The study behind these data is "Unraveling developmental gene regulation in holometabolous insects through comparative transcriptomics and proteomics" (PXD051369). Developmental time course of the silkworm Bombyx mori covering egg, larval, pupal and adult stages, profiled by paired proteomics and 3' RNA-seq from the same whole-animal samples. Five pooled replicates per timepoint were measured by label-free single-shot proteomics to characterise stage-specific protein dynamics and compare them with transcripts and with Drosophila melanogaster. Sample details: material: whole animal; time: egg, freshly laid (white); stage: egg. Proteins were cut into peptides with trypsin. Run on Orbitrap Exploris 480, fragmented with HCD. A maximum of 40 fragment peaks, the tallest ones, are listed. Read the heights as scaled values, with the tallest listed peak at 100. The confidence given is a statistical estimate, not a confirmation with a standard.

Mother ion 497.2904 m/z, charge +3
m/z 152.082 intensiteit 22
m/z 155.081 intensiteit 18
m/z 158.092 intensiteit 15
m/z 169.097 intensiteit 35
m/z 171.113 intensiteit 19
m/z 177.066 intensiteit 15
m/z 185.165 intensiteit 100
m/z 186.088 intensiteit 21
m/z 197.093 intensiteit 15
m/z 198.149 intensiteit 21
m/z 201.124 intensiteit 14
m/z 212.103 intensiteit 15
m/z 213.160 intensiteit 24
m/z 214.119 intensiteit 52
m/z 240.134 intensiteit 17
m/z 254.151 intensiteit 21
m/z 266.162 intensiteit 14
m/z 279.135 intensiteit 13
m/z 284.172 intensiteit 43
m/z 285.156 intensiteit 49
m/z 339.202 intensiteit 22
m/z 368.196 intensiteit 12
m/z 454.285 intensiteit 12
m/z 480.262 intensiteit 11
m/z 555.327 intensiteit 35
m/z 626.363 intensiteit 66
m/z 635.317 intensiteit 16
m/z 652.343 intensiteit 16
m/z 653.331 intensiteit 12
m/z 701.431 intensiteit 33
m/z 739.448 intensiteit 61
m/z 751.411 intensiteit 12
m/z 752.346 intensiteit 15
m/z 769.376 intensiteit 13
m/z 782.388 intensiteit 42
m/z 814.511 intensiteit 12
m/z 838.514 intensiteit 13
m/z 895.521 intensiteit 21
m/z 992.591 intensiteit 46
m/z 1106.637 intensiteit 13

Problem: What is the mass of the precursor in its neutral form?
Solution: It is 1488.849 Da, since (m/z − 1.00728) × 3 gives that value.

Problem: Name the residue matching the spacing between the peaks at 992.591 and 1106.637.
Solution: Peak-to-peak difference 114.046; matches asparagine (N), residue mass 114.043.

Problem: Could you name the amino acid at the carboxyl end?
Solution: The residue is lysine (K).

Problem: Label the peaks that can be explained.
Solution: {"155.081": "int(PG)", "158.092": "int(NA-CO)", "171.113": "int(AV)", "185.165": "int(VI-CO)", "186.088": "int(NA)", "197.093": "b2-NH3", "212.103": "int(NP)", "213.160": "int(VI)", "214.119": "b2", "254.151": "int(PGV)", "266.162": "y2-H2O", "284.172": "y2", "285.156": "b3", "368.196": "int(VNPG)", "480.262": "b5-H2O", "555.327": "y5", "626.363": "y6", "635.317": "b7-NH3", "652.343": "b7", "739.448": "y7", "751.411": "b8", "838.514": "y8", "992.591": "y10", "1106.637": "y11"}

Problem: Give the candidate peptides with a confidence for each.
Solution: VNAVNPGVIATGLHK
Confidence: 99%

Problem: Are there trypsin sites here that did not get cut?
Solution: It has none.